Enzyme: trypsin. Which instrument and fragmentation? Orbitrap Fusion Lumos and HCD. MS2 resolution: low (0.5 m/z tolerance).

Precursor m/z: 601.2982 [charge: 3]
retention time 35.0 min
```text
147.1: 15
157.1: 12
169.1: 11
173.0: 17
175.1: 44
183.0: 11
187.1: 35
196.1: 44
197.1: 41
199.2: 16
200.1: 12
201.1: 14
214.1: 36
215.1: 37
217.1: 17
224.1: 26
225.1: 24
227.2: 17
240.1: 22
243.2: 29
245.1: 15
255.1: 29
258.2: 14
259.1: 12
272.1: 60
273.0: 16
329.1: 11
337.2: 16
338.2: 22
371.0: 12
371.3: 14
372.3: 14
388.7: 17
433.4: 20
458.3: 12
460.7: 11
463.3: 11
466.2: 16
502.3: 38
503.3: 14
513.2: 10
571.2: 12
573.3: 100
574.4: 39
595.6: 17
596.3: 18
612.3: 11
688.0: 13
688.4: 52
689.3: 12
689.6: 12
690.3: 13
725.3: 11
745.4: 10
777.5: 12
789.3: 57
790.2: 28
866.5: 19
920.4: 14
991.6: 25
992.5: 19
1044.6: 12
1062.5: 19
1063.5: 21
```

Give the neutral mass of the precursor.
The expression (m/z − 1.00728) × 3 evaluates to 1800.873 Da.

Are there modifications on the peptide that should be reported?
Yes. Modification entry: cyclisation to pyroglutamate on the N-terminus and oxidation on M9.

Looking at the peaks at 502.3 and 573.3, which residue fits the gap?
The step is 71.0; alanine (A) has residue mass 71.0 and matches it.

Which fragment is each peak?
175.1 = y1, 272.1 = y2, 371.3 = y3, 502.3 = y4, 573.3 = y5, 688.4 = y6, 338.2 = b3, 596.3 = b5, 866.5 = b8, 789.3 = y7 or y14^2, 503.3 = y4 iso1, 574.4 = y5 iso1, 689.3 = y6 iso1

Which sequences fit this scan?
[Gln->pyro-Glu]-QLLEEKAAM[Oxidation]TDAMVPR
Chance of being right: 0.99

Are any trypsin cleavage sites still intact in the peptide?
Yes; the enzyme missed 1, after K6.